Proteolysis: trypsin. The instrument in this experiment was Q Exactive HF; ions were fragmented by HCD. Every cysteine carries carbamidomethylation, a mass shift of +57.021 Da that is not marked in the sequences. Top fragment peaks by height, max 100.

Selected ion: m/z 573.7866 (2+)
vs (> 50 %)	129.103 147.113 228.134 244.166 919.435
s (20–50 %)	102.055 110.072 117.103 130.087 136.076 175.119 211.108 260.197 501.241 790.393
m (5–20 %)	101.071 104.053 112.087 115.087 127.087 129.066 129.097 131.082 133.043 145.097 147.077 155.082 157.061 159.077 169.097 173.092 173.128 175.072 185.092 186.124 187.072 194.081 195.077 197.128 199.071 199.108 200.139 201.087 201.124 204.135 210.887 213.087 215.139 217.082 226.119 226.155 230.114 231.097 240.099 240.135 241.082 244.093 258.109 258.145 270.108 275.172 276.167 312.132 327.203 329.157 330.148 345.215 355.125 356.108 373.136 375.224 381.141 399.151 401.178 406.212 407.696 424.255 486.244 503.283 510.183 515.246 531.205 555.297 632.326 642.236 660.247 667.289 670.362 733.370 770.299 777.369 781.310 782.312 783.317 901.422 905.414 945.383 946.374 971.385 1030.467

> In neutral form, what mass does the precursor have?
Neutral mass: 1145.559 Da; formula: (m/z − 1.00728) × 2.

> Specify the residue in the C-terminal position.
That is lysine (K).

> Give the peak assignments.
147.113 (y1); 260.197 (y2); 375.224 (y3); 503.283 (y4); 632.326 (y5); 733.370 (y6); 790.393 (y7); 919.435 (y8); 228.134 (b2); 515.246 (b5); 129.103 (y1-18); 130.087 (y1-17); 901.422 (y8-18); 1030.467 (y9-17); 211.108 (b2-17); 200.139 (a2); 355.125 (internal EQD-18); 373.136 (internal EQD); 101.071 (imm(Q)); 102.055 (imm(E))

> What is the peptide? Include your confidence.
VQEGTEQDIK (confident, 99%)